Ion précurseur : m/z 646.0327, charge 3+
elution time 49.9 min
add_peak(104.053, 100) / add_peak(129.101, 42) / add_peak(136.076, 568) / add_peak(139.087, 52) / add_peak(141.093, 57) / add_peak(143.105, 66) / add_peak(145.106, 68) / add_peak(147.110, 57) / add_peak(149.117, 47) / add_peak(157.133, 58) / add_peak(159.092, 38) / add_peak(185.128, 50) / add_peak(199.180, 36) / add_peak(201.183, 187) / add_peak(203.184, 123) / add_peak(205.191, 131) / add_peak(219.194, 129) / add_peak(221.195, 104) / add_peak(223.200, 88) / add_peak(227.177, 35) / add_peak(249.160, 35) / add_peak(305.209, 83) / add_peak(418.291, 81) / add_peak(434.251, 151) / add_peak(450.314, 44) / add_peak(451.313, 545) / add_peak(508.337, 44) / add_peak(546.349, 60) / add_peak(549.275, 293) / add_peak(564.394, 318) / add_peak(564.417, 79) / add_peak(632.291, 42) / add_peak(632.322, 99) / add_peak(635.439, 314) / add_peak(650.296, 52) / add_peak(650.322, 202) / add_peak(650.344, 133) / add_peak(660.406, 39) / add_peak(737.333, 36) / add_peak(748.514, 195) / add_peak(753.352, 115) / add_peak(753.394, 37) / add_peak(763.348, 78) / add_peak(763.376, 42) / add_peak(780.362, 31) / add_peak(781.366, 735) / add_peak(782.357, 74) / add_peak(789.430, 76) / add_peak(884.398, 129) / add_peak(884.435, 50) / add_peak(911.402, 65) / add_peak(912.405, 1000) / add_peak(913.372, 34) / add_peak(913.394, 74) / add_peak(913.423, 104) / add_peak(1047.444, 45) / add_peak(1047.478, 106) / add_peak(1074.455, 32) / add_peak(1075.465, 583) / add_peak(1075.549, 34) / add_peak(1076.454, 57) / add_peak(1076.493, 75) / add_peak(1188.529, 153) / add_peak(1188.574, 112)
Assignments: 104.053 -> immonium M | 136.076 -> immonium Y | 157.133 -> internal LA-CO | 185.128 -> internal LA | 305.209 -> cleaved tag | 434.251 -> b1 | 451.313 -> y1 | 549.275 -> b2 | 564.394 -> y2 | 632.322 -> b3-H2O | 635.439 -> y3 | 650.322 -> b3 | 748.514 -> y4 | 763.348 -> b4-H2O | 781.366 -> b4 | 912.405 -> b5 | 1075.465 -> b6 | 1188.529 -> b7
Top candidate: (itraq8)-EDTMMYLLALK(itraq8) 90%
Monoisotopic mass: 1935.0671 Da
Cleavages seen: 10 of 10
From protein: Microsomal triglyceride transfer protein large subunit (MTTP, A0ABI7ZNJ9)
Position in protein: 468-478
Observed mass: 1935.076 Da

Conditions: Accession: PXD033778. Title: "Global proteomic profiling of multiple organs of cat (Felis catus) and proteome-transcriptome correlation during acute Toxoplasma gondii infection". Biological source: Felis catus. Sample conditions: time: 7 days post-infection. The protein sample was treated with trypsin for digestion. Analysis was carried out on TripleTOF 5600.